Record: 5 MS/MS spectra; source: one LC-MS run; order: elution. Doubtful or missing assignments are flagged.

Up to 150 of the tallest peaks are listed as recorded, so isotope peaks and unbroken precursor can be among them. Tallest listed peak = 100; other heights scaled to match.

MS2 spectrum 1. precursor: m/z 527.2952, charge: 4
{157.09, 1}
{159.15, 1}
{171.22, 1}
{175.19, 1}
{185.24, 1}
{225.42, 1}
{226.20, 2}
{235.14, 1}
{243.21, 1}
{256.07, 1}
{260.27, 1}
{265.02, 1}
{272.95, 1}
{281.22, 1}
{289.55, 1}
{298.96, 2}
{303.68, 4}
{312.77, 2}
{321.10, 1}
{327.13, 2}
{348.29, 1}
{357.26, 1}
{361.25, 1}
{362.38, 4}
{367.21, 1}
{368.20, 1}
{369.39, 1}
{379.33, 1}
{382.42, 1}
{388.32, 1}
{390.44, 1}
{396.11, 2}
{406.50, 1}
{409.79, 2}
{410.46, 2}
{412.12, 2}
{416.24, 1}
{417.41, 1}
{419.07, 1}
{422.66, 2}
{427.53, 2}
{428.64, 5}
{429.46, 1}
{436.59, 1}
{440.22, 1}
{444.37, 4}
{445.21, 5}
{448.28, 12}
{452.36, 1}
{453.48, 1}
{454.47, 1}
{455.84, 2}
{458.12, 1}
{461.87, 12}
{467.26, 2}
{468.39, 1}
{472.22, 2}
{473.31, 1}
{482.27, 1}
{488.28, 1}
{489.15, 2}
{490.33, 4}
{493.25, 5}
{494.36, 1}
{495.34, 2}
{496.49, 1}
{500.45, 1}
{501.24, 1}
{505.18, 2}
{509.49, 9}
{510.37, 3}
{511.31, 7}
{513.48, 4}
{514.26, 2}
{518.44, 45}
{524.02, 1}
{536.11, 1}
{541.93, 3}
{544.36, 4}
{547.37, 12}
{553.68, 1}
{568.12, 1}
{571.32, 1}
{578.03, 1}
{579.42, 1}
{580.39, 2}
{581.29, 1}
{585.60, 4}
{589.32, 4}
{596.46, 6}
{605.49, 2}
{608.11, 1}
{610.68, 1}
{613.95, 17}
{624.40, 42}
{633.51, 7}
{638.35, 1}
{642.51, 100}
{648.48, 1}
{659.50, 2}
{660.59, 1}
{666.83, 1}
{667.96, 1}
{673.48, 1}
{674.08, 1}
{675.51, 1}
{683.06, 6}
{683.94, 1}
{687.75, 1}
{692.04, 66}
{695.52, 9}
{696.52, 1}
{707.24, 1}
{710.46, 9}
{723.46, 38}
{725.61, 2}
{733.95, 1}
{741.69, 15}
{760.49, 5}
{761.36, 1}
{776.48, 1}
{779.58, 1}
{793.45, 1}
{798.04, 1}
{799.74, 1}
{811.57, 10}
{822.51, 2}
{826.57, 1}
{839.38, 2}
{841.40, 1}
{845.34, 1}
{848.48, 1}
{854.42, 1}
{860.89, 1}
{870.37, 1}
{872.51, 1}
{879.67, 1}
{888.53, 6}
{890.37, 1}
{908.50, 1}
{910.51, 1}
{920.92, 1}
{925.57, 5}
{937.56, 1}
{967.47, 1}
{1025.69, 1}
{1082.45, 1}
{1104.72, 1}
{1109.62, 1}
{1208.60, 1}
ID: RPGVTLVVGGSGHQTDQLKR via the M+1 peak, 0.99
Labelled peaks:
226.20 a2
362.38 b7++
461.87 y13+++
493.25 b5-H2O
494.36 b5-H2O 13C
511.31 b5
513.48 y8++
541.93 y9++
544.36 y4
585.60 y10++
613.95 y11++
624.40 b6
633.51 y12-H2O++
642.51 y12++
683.06 y13-H2O++
692.04 y13++
695.52 a7
723.46 b7
741.69 y14++
760.49 y6
761.36 y6 13C
888.53 y7

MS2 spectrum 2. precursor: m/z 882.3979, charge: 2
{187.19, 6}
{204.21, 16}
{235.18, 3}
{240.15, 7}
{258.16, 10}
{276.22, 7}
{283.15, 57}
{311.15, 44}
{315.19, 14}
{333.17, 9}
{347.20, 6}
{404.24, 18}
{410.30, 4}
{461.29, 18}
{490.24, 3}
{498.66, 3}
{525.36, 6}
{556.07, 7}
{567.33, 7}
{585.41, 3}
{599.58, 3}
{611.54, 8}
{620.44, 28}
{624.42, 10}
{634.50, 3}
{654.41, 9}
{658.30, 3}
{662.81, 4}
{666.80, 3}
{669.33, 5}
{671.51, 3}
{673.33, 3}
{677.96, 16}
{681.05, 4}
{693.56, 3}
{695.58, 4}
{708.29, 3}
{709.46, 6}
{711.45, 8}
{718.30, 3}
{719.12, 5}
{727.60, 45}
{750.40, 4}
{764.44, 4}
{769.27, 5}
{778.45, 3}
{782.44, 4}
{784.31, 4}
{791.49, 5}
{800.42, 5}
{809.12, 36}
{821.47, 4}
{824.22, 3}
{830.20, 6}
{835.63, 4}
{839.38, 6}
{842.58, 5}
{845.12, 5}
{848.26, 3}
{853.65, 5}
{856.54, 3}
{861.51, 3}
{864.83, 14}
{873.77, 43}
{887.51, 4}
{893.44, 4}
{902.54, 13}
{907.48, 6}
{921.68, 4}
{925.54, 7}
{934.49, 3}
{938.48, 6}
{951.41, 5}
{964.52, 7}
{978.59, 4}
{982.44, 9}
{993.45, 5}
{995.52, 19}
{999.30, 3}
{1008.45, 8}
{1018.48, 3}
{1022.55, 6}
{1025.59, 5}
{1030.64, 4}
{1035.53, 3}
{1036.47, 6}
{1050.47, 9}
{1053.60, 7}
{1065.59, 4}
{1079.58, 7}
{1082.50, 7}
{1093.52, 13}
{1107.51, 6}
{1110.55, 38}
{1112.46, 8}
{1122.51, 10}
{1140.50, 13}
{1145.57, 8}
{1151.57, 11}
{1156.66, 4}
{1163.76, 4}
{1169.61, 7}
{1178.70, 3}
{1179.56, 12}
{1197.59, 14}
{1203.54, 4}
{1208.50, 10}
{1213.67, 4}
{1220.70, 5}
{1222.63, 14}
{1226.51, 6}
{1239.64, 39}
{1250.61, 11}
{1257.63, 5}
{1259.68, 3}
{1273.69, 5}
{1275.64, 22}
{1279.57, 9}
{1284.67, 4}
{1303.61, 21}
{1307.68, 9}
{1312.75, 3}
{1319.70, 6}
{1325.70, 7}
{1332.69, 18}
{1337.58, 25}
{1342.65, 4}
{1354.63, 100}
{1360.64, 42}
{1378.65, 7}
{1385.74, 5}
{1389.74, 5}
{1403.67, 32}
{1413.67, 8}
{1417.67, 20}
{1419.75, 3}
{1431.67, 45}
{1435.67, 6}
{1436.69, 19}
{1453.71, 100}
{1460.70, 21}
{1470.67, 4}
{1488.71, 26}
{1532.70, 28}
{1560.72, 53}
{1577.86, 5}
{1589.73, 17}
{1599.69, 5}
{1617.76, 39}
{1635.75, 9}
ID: FYVDEDRQSYGAEK[Carbamidomethyl], 0.60; FYVDEDRQSYGAE[Carbamidomethyl]K, 0.10
Localization is not certain.
Labelled peaks, assuming the first:
187.19 y1-NH3
204.21 y1
283.15 a2
311.15 b2
315.19 y2-H2O
333.17 y2
404.24 y3
410.30 b3
461.29 y4
525.36 b4
611.54 y10-H2O++
620.44 y10++
624.42 y5
654.41 b5
677.96 y11++
711.45 y6
727.60 y12++
769.27 b6
809.12 y13++
821.47 y7-H2O
839.38 y7
873.77 precursor-H2O++
907.48 b7-H2O
925.54 b7
978.59 y8-NH3
995.52 y8
1035.53 b8-H2O
1036.47 b8-NH3
1053.60 b8
1093.52 y9-NH3
1110.55 y9
1122.51 b9-H2O
1140.50 b9
1222.63 y10-NH3
1239.64 y10
1275.64 a10
1303.61 b10
1337.58 y11-NH3
1342.65 b11-H2O
1354.63 y11
1360.64 b11
1413.67 b12-H2O
1431.67 b12
1435.67 y12-H2O
1436.69 y12-NH3
1453.71 y12
1532.70 a13
1560.72 b13

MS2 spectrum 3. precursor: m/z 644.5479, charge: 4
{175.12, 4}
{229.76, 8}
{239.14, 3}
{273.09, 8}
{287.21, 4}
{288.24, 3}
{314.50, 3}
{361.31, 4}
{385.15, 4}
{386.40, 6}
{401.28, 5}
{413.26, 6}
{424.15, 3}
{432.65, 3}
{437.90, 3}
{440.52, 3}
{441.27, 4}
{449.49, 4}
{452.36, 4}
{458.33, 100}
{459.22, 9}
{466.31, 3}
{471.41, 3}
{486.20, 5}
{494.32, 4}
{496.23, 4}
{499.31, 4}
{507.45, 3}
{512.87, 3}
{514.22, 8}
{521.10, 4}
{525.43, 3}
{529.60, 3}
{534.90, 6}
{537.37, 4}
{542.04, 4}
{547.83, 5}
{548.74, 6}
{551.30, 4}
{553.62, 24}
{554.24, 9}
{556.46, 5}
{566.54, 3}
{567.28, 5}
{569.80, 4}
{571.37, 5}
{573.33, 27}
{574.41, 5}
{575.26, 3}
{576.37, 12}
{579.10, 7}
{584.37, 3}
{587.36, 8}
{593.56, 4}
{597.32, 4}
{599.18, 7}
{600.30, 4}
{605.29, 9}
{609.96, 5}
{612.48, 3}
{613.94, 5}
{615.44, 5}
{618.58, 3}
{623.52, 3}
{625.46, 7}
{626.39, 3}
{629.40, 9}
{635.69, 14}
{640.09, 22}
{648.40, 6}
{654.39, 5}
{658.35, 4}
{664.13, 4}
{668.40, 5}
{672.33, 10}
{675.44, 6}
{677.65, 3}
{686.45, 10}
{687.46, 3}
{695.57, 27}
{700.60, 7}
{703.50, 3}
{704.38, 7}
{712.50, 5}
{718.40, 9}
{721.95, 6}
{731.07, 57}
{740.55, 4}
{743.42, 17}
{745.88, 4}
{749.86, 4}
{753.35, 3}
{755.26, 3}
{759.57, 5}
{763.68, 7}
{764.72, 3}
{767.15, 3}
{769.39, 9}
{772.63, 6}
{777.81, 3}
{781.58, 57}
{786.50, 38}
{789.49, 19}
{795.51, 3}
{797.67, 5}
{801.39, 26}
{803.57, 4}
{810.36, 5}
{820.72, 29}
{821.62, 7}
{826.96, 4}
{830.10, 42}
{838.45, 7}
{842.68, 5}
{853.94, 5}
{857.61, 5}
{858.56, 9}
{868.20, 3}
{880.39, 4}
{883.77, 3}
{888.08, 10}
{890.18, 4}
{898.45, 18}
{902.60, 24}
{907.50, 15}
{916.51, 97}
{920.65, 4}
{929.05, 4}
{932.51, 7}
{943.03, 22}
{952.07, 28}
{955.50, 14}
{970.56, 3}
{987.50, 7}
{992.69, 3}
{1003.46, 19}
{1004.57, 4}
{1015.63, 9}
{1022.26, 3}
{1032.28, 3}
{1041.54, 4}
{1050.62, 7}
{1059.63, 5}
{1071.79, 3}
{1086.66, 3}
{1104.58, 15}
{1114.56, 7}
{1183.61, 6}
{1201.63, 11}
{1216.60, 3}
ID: FGAHTTADDPTAYRDPDAVDPWR via the M+1 peak, 0.99
Labelled peaks:
175.12 y1
361.31 y2
413.26 b4
458.33 y3
459.22 y3 13C
514.22 b5
553.62 y14+++
573.33 y4
574.41 y4 13C
640.09 precursor-H2O++++
672.33 y5
686.45 b7 or y11-H2O++
695.57 y11++
731.07 y12++
743.42 y6
781.58 y13++
801.39 b8
830.10 y14++
858.56 y7
898.45 b9-H2O
907.50 b17-H2O++
916.51 b17++ or b9
943.03 b18-H2O++
952.07 b18++
955.50 y8
1114.56 b11

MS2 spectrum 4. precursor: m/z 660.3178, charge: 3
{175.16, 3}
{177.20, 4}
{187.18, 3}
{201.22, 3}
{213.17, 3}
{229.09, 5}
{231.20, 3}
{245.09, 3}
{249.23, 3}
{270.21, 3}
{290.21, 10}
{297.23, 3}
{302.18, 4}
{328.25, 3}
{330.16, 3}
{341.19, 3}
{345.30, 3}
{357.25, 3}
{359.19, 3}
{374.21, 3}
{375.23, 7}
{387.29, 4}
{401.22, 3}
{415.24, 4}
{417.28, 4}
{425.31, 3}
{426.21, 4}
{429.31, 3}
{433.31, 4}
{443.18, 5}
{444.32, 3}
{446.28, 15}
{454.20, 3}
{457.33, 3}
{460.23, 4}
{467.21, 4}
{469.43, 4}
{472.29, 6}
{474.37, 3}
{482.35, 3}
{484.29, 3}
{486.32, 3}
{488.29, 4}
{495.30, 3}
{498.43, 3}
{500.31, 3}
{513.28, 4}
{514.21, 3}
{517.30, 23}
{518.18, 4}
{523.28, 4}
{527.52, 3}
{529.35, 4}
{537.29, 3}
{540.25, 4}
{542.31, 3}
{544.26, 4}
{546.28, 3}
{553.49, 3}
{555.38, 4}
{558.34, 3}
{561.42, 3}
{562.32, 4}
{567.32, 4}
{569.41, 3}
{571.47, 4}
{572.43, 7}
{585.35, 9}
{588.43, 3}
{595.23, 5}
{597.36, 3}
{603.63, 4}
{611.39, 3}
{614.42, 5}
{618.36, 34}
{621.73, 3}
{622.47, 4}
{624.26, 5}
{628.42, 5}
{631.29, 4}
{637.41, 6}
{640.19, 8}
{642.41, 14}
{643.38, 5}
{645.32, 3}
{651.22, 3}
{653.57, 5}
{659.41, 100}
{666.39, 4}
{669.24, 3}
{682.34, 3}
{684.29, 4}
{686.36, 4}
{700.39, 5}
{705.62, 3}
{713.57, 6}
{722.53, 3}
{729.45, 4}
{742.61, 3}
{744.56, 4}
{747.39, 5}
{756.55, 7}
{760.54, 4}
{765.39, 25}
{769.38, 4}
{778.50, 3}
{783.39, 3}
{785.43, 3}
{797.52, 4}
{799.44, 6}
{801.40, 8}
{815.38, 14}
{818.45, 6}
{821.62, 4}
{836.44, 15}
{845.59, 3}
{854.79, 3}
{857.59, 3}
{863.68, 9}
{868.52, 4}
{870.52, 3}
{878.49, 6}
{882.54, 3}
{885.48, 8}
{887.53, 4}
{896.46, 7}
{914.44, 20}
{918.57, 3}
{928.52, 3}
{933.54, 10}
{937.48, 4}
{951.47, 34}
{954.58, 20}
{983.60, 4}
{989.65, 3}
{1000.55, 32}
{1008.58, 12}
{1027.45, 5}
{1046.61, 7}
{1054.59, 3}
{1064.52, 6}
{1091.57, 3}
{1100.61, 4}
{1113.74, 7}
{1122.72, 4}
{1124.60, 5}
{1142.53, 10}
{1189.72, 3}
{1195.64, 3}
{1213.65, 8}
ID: LDGEGIDDVIDAFTAAAER via the M+1 peak, 0.99
Labelled peaks:
175.16 y1
229.09 b2
357.25 y3-H2O
375.23 y3
415.24 b4
446.28 y4
454.20 b5-H2O
472.29 b5
500.31 y5-NH3
517.30 y5
518.18 y5 13C
567.32 b6-H2O
585.35 b6
618.36 y6
682.34 b7-H2O
700.39 b7
747.39 y7-H2O
765.39 y7
815.38 b8
818.45 y8-H2O
836.44 y8
914.44 b9
951.47 y9
1027.45 b10
1064.52 y10
1142.53 b11
1213.65 b12

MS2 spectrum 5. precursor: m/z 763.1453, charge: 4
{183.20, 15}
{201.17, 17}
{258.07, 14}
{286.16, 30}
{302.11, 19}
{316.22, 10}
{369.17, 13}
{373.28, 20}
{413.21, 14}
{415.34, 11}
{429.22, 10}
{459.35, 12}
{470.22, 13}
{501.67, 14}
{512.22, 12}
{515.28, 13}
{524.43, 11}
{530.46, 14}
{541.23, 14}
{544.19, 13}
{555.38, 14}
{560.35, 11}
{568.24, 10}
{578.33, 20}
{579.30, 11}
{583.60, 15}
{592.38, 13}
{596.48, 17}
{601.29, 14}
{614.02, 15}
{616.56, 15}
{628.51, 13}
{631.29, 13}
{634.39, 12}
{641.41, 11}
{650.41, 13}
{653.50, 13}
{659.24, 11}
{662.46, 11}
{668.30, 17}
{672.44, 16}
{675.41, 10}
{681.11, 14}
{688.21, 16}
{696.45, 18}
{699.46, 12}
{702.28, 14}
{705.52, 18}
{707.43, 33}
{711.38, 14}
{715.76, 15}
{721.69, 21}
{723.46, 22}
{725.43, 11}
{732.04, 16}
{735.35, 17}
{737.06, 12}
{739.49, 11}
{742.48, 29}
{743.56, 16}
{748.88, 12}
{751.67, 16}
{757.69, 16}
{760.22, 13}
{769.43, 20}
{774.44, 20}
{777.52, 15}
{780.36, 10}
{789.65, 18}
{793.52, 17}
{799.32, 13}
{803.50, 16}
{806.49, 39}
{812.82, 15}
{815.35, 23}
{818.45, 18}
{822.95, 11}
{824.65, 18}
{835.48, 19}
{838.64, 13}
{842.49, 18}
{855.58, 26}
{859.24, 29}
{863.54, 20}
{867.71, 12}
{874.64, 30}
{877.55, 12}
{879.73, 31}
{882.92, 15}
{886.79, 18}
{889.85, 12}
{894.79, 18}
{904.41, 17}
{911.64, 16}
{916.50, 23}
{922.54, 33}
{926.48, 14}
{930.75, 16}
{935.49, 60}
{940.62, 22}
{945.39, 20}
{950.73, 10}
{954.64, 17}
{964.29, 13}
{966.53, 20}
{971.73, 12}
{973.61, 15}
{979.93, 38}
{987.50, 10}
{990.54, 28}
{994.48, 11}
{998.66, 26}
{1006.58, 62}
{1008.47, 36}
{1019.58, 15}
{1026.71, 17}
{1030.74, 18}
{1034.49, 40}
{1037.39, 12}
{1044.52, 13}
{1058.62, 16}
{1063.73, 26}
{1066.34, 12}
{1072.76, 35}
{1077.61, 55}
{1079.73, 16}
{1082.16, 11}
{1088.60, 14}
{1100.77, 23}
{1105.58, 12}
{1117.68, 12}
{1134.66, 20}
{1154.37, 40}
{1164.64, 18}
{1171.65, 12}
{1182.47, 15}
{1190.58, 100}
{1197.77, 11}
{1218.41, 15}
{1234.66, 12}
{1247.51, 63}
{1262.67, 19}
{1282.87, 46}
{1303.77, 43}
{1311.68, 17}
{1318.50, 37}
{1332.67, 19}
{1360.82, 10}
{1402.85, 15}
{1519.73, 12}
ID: ID[Carbamidomethyl]EAADAYEELLEKVILAAEVETAMKK, 0.55; [Carbamidomethyl]-IDEAADAYEELLEKVILAAEVETAMKK, 0.05
Localization is not certain.
Labelled peaks, assuming the first:
286.16 b2
459.35 y4-H2O
560.35 y5-H2O
578.33 y5
707.43 y6
806.49 y7
824.65 b14++
922.54 y25+++
930.75 b16++
935.49 y8
979.93 y26+++
1006.58 y9
1008.47 y18++
1072.76 y19++
1077.61 y10
1154.37 y20++
1190.58 y11
1247.51 y22++
1282.87 y23++
1303.77 y12
1318.50 y24++
1402.85 y13
1519.73 b13

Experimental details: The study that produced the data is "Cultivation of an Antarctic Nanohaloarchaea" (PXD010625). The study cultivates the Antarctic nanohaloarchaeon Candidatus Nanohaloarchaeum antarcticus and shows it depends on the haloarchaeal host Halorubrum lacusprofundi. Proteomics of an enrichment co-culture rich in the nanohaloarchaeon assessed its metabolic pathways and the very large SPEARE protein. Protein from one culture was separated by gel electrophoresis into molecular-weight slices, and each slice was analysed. Sample details: run type: fraction series; organism: Candidatus Nanohaloarchaeum antarcticus with Halorubrum lacusprofundi (enrichment co-culture); material: cells (whole cell protein extract); extract: SDS-PAGE gel slice, in-gel trypsin digest; fraction: gel slice below 52 kDa. The digesting enzyme was trypsin. Instrument: Orbitrap Fusion Lumos. Expect fragment mass errors of up to 0.5 m/z.